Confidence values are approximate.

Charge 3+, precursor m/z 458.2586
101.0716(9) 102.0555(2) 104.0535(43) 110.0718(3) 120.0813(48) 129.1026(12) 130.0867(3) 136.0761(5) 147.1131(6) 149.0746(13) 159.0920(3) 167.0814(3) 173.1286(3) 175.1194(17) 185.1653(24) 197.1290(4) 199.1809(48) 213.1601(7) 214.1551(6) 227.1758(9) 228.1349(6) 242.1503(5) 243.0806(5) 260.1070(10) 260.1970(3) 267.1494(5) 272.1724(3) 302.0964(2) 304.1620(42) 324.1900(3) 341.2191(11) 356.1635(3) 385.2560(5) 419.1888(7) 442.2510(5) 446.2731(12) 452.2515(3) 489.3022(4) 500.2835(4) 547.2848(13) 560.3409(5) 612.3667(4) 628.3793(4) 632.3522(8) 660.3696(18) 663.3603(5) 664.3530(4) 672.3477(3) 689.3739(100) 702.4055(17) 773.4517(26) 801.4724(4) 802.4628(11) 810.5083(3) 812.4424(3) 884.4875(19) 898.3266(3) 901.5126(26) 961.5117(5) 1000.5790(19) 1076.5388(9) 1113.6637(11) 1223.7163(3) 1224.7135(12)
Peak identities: y1 +R = 175.1194, y2 +E = 304.1620, y3 +D = 419.1888, y4 +K = 547.2848, y5 +L = 660.3696, y6 +L = 773.4517, y7 +Q = 901.5126, y8 +V = 1000.5790, y9 +L = 1113.6637, b2 +MQ = 260.1070, y7-NH3 = 884.4875, y7-H2O++ = 442.2510, y10-H2O = 1223.7163, b2-NH3 = 243.0806, b3-NH3 = 356.1635, prec-H2O+++ = 452.2515, internal QLV = 341.2191, imm Q = 101.0716, imm E = 102.0555, imm M = 104.0535
First choice: MQLVQLLKDER
Certainty: confident
Chemical formula: C59H105N17O18S
Share of listed intensity explained: 40%
Bond coverage: 9 of 10
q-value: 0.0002
Taxon: Trypanosoma brucei
Observed mass: 1371.754 Da

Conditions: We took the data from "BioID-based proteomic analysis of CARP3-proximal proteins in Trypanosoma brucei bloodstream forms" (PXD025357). Species of origin: Trypanosoma brucei. Sample conditions: material: cells; time: bloodstream form. Proteins were digested with trypsin. The experiment used Q Exactive as its mass spectrometer. Charge deconvolution was applied to those fragments whose charge was readable.